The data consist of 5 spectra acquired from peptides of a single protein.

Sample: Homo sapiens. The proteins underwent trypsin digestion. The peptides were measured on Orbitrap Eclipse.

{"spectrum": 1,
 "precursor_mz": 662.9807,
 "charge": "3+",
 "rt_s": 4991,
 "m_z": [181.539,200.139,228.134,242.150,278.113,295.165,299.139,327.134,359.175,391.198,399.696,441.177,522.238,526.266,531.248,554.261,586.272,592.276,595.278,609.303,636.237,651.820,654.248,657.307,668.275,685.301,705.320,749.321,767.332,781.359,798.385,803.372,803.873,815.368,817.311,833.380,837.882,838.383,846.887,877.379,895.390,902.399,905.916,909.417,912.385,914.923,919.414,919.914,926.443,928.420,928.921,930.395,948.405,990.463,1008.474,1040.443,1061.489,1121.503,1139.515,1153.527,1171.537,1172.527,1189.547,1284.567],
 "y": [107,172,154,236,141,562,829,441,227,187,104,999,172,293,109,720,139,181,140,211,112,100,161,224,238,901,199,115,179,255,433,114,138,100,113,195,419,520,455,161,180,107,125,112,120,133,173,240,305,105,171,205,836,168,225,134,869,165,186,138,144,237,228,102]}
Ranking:
1. YYNLMIQLDQHEGSYL, 99%
Identified fragments:
- 441.177: b3
- 685.301: b5
- 1061.489: y9
- 948.405: y8
- 299.139: a2
- 554.261: b4
- 295.165: y2
- 838.383: b14-H2O 2+ isotope
- 846.887: b14 2+
- 327.134: b2
- 798.385: b6
- 837.882: b14-H2O 2+
- 926.443: b7
- 526.266: a4
- 781.359: b6-NH3
- 919.914: b15-NH3 2+
- 668.275: b5-NH3
- 1172.527: y10-NH3
- 242.150: internal IQ
- 1189.547: y10
- 359.175: internal NLM
- 657.307: p-NH3 3+
- 930.395: y8-H2O
- 705.320: y6
- 833.380: y7
- 391.198: internal YNL
- 919.414: b15-H2O 2+
- 200.139: internal NL-CO
- 522.238: y9-H2O 2+
- 928.921: b15 2+ isotope
- 228.134: internal NL
- 1171.537: y10-H2O
- 278.113: internal YN
- 595.278: y10 2+
- 586.272: y10-H2O 2+
- 803.873: b13 2+ isotope
- 803.372: b13 2+
- 909.417: b7-NH3
- 531.248: y9 2+
- 928.420: b15 2+
- 815.368: y7-H2O
- 651.820: y11 2+

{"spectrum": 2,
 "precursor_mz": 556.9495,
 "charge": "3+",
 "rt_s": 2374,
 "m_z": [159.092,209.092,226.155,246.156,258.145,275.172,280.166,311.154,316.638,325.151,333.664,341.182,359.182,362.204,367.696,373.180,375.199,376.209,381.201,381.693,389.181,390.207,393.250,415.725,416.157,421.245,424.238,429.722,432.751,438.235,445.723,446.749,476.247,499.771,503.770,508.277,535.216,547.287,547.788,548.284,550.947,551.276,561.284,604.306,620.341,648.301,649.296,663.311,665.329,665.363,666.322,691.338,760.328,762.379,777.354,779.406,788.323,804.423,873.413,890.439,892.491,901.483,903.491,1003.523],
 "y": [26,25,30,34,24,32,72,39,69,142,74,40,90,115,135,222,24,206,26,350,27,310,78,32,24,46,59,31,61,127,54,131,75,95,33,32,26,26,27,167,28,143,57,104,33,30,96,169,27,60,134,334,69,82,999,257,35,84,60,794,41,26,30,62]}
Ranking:
1. PKDPNNLLNDWSQK, 99%
Identified fragments:
- 777.354: y6
- 890.439: y7
- 381.693: b7-NH3 2+
- 390.207: b7 2+
- 779.406: b7
- 663.311: y5
- 548.284: y4
- 551.276: p-NH3 3+
- 325.151: b6-NH3 2+
- 666.322: b6
- 446.749: b8 2+
- 438.235: b4
- 362.204: y3
- 649.296: b6-NH3
- 762.379: b7-NH3
- 333.664: b6 2+
- 760.328: y6-NH3
- 1003.523: y8
- 873.413: y7-NH3
- 561.284: b10 2+
- 445.723: y7 2+
- 892.491: b8
- 341.182: b3
- 503.770: b9 2+
- 275.172: y2
- 226.155: b2
- 550.947: p-H2O 3+
- 389.181: y6 2+
- 381.201: b7-H2O 2+
- 159.092: immonium W
- 416.157: internal NDW
- 258.145: y2-NH3

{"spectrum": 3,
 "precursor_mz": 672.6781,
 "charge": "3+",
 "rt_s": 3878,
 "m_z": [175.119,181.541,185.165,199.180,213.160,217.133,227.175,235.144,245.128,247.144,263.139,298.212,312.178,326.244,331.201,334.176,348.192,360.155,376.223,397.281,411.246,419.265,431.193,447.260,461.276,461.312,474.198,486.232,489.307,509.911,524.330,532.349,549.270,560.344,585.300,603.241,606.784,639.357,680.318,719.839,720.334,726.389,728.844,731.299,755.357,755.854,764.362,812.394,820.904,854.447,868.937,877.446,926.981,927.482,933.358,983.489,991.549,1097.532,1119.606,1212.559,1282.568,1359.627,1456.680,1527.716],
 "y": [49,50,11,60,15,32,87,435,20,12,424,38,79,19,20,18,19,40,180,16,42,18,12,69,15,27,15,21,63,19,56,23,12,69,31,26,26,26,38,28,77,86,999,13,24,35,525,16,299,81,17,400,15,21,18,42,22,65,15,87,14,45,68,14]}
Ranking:
1. YVILAPFDNEQSDLVHR, 99%
Identified fragments:
- 728.844: y12 2+
- 764.362: y13 2+
- 235.144: a2
- 263.139: b2
- 877.446: y15 2+
- 820.904: y14 2+
- 376.223: b3
- 1212.559: y10
- 227.175: internal IL
- 726.389: y6
- 854.447: y7
- 312.178: y2
- 720.334: y12-NH3 2+
- 560.344: b5
- 1456.680: y12
- 1097.532: y9
- 489.307: b4
- 199.180: internal IL-CO
- 524.330: y4
- 175.119: y1
- 1359.627: y11
- 411.246: y3
- 983.489: y8
- 360.155: internal PFD
- 298.212: internal ILA
- 680.318: y11 2+
- 755.854: y13-NH3 2+
- 585.300: y15 3+
- 719.839: y12-H2O 2+
- 461.312: a4
- 639.357: y5
- 606.784: y10 2+
- 603.241: internal PFDNE
- 755.357: y13-H2O 2+
- 532.349: a5
- 927.482: y16 2+ isotope
- 245.128: b2-H2O
- 326.244: internal VIL
- 868.937: y15-NH3 2+
- 397.281: internal VILA
- 812.394: y14-NH3 2+
- 926.981: y16 2+
- 474.198: internal PFDN
- 213.160: internal VI
- 1527.716: y13
- 731.299: internal PFDNEQ
- 549.270: y9 2+
- 431.193: internal APFD
- 185.165: internal VI-CO

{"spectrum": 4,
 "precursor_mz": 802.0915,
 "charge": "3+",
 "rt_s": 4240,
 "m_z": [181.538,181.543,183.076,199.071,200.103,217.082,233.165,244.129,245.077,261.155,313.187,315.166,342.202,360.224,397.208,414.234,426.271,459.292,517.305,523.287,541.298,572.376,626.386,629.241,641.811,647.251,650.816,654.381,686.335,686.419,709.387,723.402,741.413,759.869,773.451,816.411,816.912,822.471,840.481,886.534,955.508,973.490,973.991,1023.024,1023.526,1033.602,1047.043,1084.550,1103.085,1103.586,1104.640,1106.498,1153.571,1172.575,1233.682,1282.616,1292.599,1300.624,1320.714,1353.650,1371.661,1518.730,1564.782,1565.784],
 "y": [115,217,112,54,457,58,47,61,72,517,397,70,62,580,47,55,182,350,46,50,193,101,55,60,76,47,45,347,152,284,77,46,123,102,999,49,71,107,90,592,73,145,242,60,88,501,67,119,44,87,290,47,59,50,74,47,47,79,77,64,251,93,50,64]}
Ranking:
1. AQLLDLSVDESEAFLSNLVVNK, 99%
Identified fragments:
- 773.451: y7
- 886.534: y8
- 360.224: y3
- 261.155: y2
- 1033.602: y9
- 200.103: b2
- 313.187: b3
- 459.292: y4
- 654.381: b6
- 1104.640: y10
- 686.419: y6
- 1371.661: b13
- 541.298: b5
- 426.271: b4
- 741.413: b7
- 1084.550: b10
- 183.076: b2-NH3
- 822.471: b8-H2O
- 572.376: y5
- 1518.730: b14
- 840.481: b8
- 1103.586: y20 2+ isotope
- 1300.624: b12
- 1320.714: y12
- 1233.682: y11
- 955.508: b9
- 245.077: internal DE
- 315.166: internal LSN
- 1353.650: b13-H2O
- 1565.784: y14 isotope
- 342.202: internal LLD
- 244.129: y2-NH3
- 1153.571: b11-H2O
- 217.082: internal ES
- 414.234: internal SNLV
- 626.386: a6
- 199.071: internal ES-H2O
- 1564.782: y14
- 523.287: b5-H2O
- 1282.616: b12-H2O
- 723.402: b7-H2O
- 517.305: y9 2+
- 1103.085: y20 2+

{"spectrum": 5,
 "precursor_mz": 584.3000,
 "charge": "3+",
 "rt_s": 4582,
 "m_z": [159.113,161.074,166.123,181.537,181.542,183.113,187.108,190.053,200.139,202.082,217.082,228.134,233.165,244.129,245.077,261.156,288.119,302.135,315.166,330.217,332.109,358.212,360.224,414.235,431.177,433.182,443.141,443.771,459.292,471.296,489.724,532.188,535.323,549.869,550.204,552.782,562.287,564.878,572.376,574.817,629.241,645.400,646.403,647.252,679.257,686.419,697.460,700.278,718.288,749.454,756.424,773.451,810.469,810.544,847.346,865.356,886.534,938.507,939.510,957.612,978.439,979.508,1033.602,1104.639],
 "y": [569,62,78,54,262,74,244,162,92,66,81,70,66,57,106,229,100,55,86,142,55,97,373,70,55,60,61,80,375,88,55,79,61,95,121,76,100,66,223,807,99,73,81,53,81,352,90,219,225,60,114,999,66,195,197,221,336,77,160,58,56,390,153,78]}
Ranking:
1. SVDESEAFLSNLVVNK, 99%
Identified fragments:
- 773.451: y7
- 159.113: a2
- 459.292: y4
- 360.224: y3
- 686.419: y6
- 886.534: y8
- 187.108: b2
- 261.156: y2
- 718.288: b7
- 572.376: y5
- 865.356: b8
- 700.278: b7-H2O
- 847.346: b8-H2O
- 1033.602: y9
- 756.424: y7-NH3
- 245.077: internal DE
- 288.119: internal SEA
- 629.241: b6-H2O
- 200.139: internal NL-CO
- 315.166: internal LSN
- 217.082: internal ES
- 443.771: y8 2+
- 1104.639: y10
- 414.235: internal SNLV
- 228.134: internal NL
- 202.082: internal SN
- 244.129: y2-NH3
- 978.439: b9
- 431.177: b4
- 302.135: b3
- 332.109: internal DES
- 647.252: b6

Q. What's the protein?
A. 26S proteasome non-ATPase regulatory subunit 12 (PSMD12, O00232).

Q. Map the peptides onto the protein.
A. YYNLMIQLDQHEGSYL (226-241), YVILAPFDNEQSDLVHR (273-289), AQLLDLSVDESEAFLSNLVVNK (379-400), SVDESEAFLSNLVVNK (385-400), PKDPNNLLNDWSQK (418-431).

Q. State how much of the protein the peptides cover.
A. The peptides include 69 of the 456 residues of the protein (15%).